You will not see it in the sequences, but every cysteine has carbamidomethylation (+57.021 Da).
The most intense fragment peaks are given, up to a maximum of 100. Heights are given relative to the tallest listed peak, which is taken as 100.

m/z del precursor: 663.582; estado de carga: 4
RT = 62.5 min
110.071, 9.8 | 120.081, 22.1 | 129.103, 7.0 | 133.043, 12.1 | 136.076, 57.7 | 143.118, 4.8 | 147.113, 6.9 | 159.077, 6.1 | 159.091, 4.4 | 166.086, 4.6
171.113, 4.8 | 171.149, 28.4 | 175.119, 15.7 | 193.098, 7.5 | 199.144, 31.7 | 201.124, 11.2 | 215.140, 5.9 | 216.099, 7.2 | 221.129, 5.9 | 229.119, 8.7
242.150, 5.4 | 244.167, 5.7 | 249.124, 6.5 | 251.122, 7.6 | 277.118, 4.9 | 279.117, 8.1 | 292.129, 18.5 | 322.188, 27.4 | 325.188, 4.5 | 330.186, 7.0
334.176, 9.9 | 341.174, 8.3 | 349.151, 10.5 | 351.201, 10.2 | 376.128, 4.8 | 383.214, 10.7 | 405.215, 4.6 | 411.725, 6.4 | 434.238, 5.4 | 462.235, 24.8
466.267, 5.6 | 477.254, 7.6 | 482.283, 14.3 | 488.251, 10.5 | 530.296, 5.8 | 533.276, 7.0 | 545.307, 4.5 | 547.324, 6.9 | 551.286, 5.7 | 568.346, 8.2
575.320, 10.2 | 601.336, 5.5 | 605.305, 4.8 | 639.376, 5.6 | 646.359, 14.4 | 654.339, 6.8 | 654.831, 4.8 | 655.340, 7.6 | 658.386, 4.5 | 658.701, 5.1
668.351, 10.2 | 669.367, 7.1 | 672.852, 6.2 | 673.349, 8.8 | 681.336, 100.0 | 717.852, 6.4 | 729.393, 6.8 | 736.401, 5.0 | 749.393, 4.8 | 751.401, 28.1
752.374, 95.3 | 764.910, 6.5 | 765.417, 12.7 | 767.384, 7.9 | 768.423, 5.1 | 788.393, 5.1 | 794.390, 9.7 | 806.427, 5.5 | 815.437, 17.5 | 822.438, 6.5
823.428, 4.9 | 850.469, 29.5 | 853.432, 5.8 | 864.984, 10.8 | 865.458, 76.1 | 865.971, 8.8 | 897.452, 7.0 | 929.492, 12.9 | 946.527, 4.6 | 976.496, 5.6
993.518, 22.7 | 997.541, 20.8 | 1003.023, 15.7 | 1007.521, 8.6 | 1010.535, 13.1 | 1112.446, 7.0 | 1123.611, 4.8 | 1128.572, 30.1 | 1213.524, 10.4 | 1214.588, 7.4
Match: TGLCSQFEVTALHSLGQGPWGLHR
Confidence in the match: firm, 99%
Close rivals: none
Cleavages seen: 12 of 23
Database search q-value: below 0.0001
Stretches of unproven order: T1-G2, L3-Q6, E8-V9, H13-L15, G16-Q17, P19-W20, G21-H23
Assigned peaks: 110.071 imm H, 120.081 imm F, 133.043 imm C(cam), 159.077 b(2), 159.091 imm W, 175.119 y(1), 244.167 a(3), 383.214 y(6)++, 411.725 y(7)++, 482.283 y(4), 672.852 y(12)++, 673.349 y(12)++ isotope, 729.393 y(13)++, 764.910 y(14)++, 765.417 y(6), 806.427 y(15)-H2O++, 815.437 y(15)++, 822.438 y(7), 929.492 y(17)++, 1003.023 y(18)++, 1007.521 y(9)
Apparently also in the isolation window: LGYQLAPFDFR (2+, m/z 663.84): 171.113 b(2), 322.188 y(2), 334.176 b(3), 462.235 b(4), 575.320 b(5), 646.359 b(6), 681.336 y(5), 752.374 y(6), 865.458 y(7), 993.518 y(8)

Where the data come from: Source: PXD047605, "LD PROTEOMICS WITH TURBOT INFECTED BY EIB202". The specimen is from Scophthalmus maximus. Enzyme: trypsin. The fragmentation method was HCD, and the measurements were made on Q Exactive HF.